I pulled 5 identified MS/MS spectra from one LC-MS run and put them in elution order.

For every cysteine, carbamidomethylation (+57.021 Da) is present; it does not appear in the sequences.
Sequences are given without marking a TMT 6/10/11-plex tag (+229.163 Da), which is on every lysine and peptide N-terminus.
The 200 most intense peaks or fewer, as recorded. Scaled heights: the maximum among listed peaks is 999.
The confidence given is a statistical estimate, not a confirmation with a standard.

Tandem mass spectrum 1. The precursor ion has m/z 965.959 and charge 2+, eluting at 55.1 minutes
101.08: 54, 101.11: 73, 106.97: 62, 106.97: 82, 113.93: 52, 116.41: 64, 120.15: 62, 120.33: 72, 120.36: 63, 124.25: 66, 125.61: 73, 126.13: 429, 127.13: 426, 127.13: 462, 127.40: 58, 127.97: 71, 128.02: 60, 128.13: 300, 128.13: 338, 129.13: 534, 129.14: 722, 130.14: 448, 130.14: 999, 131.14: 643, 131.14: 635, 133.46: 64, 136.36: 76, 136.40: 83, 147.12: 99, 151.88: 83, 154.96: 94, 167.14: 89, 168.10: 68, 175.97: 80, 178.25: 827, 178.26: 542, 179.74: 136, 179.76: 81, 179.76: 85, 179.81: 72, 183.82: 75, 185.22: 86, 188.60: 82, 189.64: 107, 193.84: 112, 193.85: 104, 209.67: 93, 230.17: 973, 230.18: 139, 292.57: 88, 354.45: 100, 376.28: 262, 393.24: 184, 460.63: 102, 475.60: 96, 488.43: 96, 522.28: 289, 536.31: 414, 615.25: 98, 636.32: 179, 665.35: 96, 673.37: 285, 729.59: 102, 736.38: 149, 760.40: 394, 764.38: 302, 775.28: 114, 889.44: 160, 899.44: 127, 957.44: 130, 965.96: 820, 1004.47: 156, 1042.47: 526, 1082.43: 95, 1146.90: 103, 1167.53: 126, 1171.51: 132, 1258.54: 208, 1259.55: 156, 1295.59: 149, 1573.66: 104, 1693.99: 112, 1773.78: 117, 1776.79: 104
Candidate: YENGAYDESHCK (confidence 99%)
Calculated monoisotopic mass: 1929.8933 Da
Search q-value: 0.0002
Taxon: Desulfitobacterium hafniense
Labelled peaks:
reporter	126.13
reporter	127.13
reporter	127.13
reporter	128.13
reporter	128.13
reporter	129.13
reporter	129.14
reporter	130.14
reporter	130.14
reporter	131.14
reporter	131.14
cleaved tag	230.17
y1	376.28
b1	393.24
b2	522.28
y2	536.31
b3	636.32
y3	673.37
a5	736.38
y4	760.40
b5	764.38
y5	889.44
prec-17^2+	957.44
prec^2+	965.96
y6	1004.47
b7	1042.47
y7	1167.53
b8	1171.51
b9	1258.54
b9 isotope	1259.55
y9	1295.59

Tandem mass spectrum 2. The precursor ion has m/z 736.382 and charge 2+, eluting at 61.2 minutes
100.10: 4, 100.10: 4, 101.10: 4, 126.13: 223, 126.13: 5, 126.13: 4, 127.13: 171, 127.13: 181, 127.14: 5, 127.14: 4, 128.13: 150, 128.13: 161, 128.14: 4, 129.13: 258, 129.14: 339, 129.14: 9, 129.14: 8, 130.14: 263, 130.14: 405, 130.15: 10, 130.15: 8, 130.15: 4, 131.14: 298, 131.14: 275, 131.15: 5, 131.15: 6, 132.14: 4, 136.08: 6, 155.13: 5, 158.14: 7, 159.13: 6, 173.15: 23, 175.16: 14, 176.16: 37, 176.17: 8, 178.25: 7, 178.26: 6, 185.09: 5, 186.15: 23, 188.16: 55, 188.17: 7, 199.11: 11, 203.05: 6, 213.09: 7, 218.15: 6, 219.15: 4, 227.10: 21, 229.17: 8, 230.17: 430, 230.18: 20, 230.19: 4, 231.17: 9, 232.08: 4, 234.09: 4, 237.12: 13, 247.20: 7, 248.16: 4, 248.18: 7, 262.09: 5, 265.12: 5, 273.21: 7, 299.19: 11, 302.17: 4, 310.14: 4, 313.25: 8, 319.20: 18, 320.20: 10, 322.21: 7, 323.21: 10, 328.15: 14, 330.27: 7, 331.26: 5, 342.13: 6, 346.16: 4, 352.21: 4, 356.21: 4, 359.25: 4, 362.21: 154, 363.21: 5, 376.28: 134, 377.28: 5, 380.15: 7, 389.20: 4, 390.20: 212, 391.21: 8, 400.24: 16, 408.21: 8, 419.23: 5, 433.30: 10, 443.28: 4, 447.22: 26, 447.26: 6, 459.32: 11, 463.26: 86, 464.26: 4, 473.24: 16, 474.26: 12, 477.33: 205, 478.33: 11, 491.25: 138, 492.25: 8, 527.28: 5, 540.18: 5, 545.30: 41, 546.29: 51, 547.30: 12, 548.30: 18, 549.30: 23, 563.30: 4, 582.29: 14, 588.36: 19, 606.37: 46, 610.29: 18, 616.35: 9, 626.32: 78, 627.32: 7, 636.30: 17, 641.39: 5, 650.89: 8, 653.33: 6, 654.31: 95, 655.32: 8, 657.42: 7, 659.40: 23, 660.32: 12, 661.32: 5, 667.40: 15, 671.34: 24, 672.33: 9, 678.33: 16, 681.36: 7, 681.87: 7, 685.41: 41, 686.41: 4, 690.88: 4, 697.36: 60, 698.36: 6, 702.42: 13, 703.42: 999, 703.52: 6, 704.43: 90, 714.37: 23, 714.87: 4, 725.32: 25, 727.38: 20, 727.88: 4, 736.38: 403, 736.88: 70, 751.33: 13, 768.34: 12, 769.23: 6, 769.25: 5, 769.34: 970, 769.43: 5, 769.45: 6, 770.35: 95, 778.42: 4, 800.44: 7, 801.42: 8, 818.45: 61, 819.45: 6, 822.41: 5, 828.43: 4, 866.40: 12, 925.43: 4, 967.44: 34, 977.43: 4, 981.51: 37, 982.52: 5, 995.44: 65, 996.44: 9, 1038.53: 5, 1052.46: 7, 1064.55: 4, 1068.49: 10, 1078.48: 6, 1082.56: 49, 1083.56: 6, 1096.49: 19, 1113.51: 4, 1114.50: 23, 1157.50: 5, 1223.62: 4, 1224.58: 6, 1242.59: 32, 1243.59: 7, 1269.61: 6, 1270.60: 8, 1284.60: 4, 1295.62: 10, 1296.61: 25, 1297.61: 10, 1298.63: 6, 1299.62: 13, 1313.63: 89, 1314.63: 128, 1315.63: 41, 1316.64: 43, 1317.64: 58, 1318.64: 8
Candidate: CTYDPETK (confidence 99%)
Calculated monoisotopic mass: 1470.7430 Da
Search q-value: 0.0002
Taxon: Desulfitobacterium hafniense
Labelled peaks:
reporter	126.13
reporter	126.13
reporter	126.13
reporter	127.13
reporter	127.13
reporter	127.14
reporter	127.14
reporter	128.13
reporter	128.13
reporter	128.14
reporter	129.13
reporter	129.14
reporter	129.14
reporter	129.14
reporter	130.14
reporter	130.14
reporter	130.15
reporter	130.15
reporter	130.15
reporter	131.14
reporter	131.14
reporter	131.15
reporter	131.15
Y immonium	136.08
int(DP-28)	185.09
int(PE-28)	199.11
int(DP)	213.09
int(PE)	227.10
cleaved tag	230.17
cleaved tag isotope	231.17
int(TY-28)	237.12
int(TY)	265.12
int(PET-18)	310.14
int(PET)	328.15
int(DPE)	342.13
y4^2+	352.21
y1-17	359.25
a1	362.21
a1 isotope	363.21
y1	376.28
y1 isotope	377.28
int(TYD)	380.15
b1	390.20
b1 isotope	391.21
y2-18	459.32
a2	463.26
a2 isotope	464.26
b2-18	473.24
y2	477.33
y2 isotope	478.33
b2	491.25
b2 isotope	492.25
y3-18	588.36
y3	606.37
a3	626.32
a3 isotope	627.32
b3-18	636.30
b3	654.31
b3 isotope	655.32
y4-18	685.41
y4-18 isotope	686.41
y4	703.42
y4 isotope	704.43
prec-18^2+	727.38
prec-18^2+ isotope	727.88
prec^2+	736.38
prec^2+ isotope	736.88
b4-18	751.33
b4	769.34
b4 isotope	770.35
y5-18	800.44
y5-17	801.42
y5	818.45
y5 isotope	819.45
b5	866.40
a6	967.44
b6-18	977.43
y6	981.51
y6 isotope	982.52
b6	995.44
b6 isotope	996.44
y7-18	1064.55
a7	1068.49
b7-18	1078.48
y7	1082.56
y7 isotope	1083.56
b7	1096.49

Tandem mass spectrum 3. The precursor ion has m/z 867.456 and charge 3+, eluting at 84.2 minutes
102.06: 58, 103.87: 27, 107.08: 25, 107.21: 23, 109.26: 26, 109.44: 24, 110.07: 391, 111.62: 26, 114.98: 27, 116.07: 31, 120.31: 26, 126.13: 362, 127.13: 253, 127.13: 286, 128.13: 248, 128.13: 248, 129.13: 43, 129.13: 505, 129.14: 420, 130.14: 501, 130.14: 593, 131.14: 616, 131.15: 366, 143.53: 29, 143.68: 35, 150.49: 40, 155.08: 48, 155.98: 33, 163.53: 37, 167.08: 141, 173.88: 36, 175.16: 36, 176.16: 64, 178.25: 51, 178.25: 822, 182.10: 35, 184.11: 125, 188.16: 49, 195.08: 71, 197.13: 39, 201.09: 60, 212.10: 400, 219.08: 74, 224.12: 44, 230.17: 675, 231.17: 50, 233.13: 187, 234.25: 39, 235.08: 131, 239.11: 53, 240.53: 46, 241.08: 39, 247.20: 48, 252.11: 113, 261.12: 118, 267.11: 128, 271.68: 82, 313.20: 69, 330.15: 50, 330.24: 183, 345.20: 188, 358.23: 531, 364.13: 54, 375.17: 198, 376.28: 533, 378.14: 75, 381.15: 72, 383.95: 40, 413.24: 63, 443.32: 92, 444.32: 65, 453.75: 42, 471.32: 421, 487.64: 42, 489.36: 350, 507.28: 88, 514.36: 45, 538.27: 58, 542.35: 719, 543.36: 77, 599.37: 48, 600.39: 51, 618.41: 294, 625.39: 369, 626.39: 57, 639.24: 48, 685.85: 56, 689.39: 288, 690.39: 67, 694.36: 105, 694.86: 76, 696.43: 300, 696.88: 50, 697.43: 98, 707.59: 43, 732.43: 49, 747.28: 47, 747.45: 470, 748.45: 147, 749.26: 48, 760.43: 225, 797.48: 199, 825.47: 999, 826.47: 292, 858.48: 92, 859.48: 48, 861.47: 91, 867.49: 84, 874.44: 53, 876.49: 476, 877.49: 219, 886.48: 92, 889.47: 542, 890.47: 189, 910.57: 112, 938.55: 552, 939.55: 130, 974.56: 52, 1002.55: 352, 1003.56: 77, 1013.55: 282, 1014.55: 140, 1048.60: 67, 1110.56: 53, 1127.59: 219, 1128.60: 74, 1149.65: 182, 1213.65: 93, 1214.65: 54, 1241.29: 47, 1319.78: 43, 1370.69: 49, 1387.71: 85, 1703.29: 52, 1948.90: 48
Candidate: QLAM[+15.9949]AELPNPYNHEEELK (confidence 99%)
Calculated monoisotopic mass: 2599.3358 Da
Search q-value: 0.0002
Taxon: Desulfitobacterium hafniense
Labelled peaks:
E immonium	102.06
H immonium	110.07
reporter	126.13
reporter	127.13
reporter	127.13
reporter	128.13
reporter	128.13
reporter	129.13
reporter	129.13
reporter	129.14
reporter	130.14
reporter	130.14
reporter	131.14
reporter	131.15
int(PN-28)	184.11
int(AE)	201.09
int(PN)	212.10
int(AM[+15.9949])	219.08
int(NH-28)	224.12
cleaved tag	230.17
cleaved tag isotope	231.17
int(PY-28)	233.13
int(HE-28)	239.11
int(NH)	252.11
int(PY)	261.12
int(HE)	267.11
a1	330.24
b1	358.23
int(NPY)	375.17
y1	376.28
int(NHE)	381.15
a2	443.32
b2	471.32
y2	489.36
y6^2+	507.28
a3	514.36
b3	542.35
b3 isotope	543.36
y3-18	600.39
y3	618.41
b4-64	625.39
b4-64 isotope	626.39
y9-17^2+	685.85
b4	689.39
b4 isotope	690.39
y9^2+	694.36
y9^2+ isotope	694.86
b5-64	696.43
b5-64 isotope	697.43
a5	732.43
y4	747.45
y4 isotope	748.45
b5	760.43
b6-64	825.47
b6-64 isotope	826.47
y5-18	858.48
y5-18 isotope	859.48
a6	861.47
y5	876.49
y5 isotope	877.49
b6	889.47
b6 isotope	890.47
b7-64	938.55
b7-64 isotope	939.55
a7	974.56
b7	1002.55
b7 isotope	1003.56
y6	1013.55
y6 isotope	1014.55
y7-17	1110.56
y7	1127.59
y7 isotope	1128.60
b9-64	1149.65
b9	1213.65
b9 isotope	1214.65
y9-17	1370.69
y9	1387.71

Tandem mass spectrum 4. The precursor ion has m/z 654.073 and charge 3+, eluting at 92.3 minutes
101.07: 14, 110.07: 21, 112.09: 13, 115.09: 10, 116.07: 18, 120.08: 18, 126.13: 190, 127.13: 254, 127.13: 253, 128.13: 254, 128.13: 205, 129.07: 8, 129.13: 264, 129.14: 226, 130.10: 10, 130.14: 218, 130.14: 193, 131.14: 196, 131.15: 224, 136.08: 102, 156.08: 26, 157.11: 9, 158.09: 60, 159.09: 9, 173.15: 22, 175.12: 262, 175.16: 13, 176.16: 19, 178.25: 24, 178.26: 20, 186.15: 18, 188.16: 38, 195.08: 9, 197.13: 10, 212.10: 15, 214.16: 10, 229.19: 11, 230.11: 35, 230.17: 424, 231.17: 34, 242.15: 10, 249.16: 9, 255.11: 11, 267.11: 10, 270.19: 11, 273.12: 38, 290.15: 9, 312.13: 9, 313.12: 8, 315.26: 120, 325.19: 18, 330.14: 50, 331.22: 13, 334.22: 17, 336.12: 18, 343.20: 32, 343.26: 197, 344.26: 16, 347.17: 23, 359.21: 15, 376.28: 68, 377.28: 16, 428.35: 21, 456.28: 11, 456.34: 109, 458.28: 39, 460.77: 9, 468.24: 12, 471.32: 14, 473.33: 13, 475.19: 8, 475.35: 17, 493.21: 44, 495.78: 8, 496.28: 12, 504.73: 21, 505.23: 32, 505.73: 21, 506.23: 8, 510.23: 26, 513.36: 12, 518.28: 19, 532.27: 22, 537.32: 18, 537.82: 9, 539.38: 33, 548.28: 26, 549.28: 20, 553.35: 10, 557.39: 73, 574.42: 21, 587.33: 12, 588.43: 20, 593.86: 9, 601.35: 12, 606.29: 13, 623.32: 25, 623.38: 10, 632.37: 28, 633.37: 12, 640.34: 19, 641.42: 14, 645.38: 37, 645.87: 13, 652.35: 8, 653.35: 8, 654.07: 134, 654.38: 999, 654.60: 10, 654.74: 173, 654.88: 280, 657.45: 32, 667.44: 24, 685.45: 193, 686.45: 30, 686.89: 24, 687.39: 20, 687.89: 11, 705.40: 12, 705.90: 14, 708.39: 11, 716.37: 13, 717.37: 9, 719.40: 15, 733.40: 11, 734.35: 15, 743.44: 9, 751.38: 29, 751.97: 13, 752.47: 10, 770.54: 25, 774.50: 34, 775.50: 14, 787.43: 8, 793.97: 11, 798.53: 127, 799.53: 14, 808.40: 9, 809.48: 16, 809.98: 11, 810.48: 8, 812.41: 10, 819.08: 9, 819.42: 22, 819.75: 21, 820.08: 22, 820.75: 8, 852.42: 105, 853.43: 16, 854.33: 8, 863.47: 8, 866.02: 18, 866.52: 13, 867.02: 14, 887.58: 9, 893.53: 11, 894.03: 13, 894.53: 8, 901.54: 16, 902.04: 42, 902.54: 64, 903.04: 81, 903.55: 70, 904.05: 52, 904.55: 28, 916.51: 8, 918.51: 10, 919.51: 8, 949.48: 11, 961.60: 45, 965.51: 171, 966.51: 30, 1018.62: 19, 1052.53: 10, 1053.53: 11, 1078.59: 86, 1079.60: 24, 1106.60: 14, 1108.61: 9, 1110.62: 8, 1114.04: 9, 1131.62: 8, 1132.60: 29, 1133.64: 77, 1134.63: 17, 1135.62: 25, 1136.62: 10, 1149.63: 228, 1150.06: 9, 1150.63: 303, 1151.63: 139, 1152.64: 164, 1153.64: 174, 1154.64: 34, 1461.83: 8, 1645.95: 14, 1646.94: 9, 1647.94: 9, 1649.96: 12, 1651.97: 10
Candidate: IDEEKIGELVK (confidence 90%)
Calculated monoisotopic mass: 1959.1861 Da
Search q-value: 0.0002
Taxon: Desulfitobacterium hafniense
Labelled peaks:
reporter	126.13
reporter	127.13
reporter	127.13
reporter	128.13
reporter	128.13
reporter	129.13
reporter	129.14
reporter	130.14
reporter	130.14
reporter	131.14
reporter	131.15
cleaved tag	230.17
cleaved tag isotope	231.17
a1	315.26
b1	343.26
b1 isotope	344.26
y1	376.28
y1 isotope	377.28
b2	458.28
y2	475.35
b5^2+	537.32
b5^2+ isotope	537.82
b3	587.33
y3	588.43
b6^2+	593.86
prec^3+	654.07
b8^2+	686.89
b8^2+ isotope	687.39
b8^2+ 2nd isotope	687.89
b4	716.37
b4 isotope	717.37
b9^2+	743.44
y9^2+	751.97
y9^2+ isotope	752.47
y5	774.50
y5 isotope	775.50
y10^2+	809.48
y10^2+ isotope	809.98
y10^2+ 2nd isotope	810.48
y6	887.58
Further peaks fit a co-eluting peptide: LLTQLYGDR, 2+, precursor 654.38. Ions: y1 175.12, y2 290.15, y3 347.17, b2 456.34, y4 510.23, b3 557.39, y5 623.32, b4 685.45, y6 751.38, b5 798.53, y7 852.42, b6 961.60, y8 965.51, b7 1018.62, b8 1133.64

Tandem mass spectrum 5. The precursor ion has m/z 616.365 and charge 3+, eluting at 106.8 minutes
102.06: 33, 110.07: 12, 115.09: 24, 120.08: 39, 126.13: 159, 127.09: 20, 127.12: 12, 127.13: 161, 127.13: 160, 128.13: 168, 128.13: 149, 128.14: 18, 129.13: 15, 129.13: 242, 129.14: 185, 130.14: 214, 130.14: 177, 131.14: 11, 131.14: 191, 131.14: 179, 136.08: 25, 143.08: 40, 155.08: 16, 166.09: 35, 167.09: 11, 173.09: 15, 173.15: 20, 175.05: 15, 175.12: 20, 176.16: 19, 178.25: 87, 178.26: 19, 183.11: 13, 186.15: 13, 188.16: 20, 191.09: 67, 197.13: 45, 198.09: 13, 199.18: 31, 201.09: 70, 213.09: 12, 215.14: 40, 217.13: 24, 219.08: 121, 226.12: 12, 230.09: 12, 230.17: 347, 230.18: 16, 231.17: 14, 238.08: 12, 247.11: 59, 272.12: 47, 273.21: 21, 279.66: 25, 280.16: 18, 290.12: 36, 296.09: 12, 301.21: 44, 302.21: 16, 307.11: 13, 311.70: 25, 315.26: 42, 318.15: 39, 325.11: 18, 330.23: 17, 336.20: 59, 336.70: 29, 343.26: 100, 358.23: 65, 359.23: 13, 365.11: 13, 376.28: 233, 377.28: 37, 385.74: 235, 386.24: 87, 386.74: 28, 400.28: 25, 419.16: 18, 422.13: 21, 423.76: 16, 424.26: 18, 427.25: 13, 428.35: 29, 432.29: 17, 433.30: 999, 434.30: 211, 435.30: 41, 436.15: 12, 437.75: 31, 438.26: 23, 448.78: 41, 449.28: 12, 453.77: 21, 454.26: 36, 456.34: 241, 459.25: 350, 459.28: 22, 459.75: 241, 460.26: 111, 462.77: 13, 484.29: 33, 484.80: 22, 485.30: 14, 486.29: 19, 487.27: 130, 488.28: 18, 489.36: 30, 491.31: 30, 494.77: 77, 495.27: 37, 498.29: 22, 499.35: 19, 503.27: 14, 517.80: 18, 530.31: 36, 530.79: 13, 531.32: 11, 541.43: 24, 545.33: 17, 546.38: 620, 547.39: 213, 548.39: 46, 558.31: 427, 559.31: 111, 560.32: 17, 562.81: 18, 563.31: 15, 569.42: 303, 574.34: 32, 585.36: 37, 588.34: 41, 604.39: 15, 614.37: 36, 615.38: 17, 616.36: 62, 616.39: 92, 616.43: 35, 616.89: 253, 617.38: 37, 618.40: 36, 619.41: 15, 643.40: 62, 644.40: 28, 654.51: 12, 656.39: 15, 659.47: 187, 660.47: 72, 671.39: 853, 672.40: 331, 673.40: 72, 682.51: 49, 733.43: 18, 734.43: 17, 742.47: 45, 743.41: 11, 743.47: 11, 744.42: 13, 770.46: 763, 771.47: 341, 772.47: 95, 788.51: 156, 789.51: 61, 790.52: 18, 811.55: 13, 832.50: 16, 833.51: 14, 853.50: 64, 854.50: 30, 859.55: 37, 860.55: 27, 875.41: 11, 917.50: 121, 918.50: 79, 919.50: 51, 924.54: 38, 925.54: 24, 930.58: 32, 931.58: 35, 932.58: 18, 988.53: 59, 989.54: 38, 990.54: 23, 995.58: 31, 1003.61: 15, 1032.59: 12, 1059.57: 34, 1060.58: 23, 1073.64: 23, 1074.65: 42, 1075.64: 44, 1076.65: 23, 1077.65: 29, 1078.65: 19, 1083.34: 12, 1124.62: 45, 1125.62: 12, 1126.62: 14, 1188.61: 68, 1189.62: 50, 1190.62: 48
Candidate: QEALVM[+15.9949]AAEIIGK (confidence 99%)
Calculated monoisotopic mass: 1846.0640 Da
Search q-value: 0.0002
Taxon: Desulfitobacterium hafniense
Labelled peaks:
E immonium	102.06
int(AA-28)	115.09
reporter	126.13
reporter	127.12
reporter	127.13
reporter	127.13
reporter	128.13
reporter	128.13
reporter	128.14
reporter	129.13
reporter	129.13
reporter	129.14
reporter	130.14
reporter	130.14
reporter	131.14
reporter	131.14
reporter	131.14
int(AA)	143.08
int(EA-28)	173.09
int(M[+15.9949]A-28)	191.09
int(EA)	201.09
int(M[+15.9949]A)	219.08
cleaved tag	230.17
cleaved tag isotope	231.17
int(VM[+15.9949])	247.11
int(AAE)	272.12
int(M[+15.9949]AA)	290.12
int(VM[+15.9949]A)	318.15
y4^2+	330.23
b1	358.23
b1 isotope	359.23
y1	376.28
y1 isotope	377.28
int(M[+15.9949]AAE)	419.16
int(AEII)	427.25
y2	433.30
y2 isotope	434.30
y2 2nd isotope	435.30
a2	459.28
b2	487.27
b2 isotope	488.28
a3	530.31
a3 isotope	531.32
y3	546.38
y3 isotope	547.39
y3 2nd isotope	548.39
b3	558.31
b3 isotope	559.31
b3 2nd isotope	560.32
a4	643.40
a4 isotope	644.40
y4	659.47
y4 isotope	660.47
b4	671.39
b4 isotope	672.40
b4 2nd isotope	673.40
a5	742.47
a5 isotope	743.47
b5	770.46
b5 isotope	771.47
b5 2nd isotope	772.47
y5	788.51
y5 isotope	789.51
y5 2nd isotope	790.52
b6-64	853.50
b6-64 isotope	854.50
y6	859.55
y6 isotope	860.55
b6	917.50
b6 isotope	918.50
b6 2nd isotope	919.50
b7-64	924.54
b7-64 isotope	925.54
y7	930.58
b7	988.53
b7 isotope	989.54
b7 2nd isotope	990.54
b8-64	995.58
b8	1059.57
b8 isotope	1060.58
b9-64	1124.62
b9-64 isotope	1125.62
b9-64 2nd isotope	1126.62
b9	1188.61
b9 isotope	1189.62
b9 2nd isotope	1190.62

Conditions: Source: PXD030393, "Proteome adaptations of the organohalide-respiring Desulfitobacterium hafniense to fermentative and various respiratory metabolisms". Sampled organism(s): Desulfitobacterium hafniense DCB-2. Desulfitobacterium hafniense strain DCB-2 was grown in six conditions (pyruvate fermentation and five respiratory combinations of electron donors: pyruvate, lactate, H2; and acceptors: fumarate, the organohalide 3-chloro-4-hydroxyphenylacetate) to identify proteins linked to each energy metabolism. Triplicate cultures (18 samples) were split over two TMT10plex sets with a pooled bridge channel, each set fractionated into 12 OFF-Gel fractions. Sample conditions: strain: DCB-2; material: cells; extract: OFF-Gel peptide fraction; fraction: 02. Digestion was done with trypsin. Which instrument and fragmentation? Orbitrap Fusion Lumos and HCD.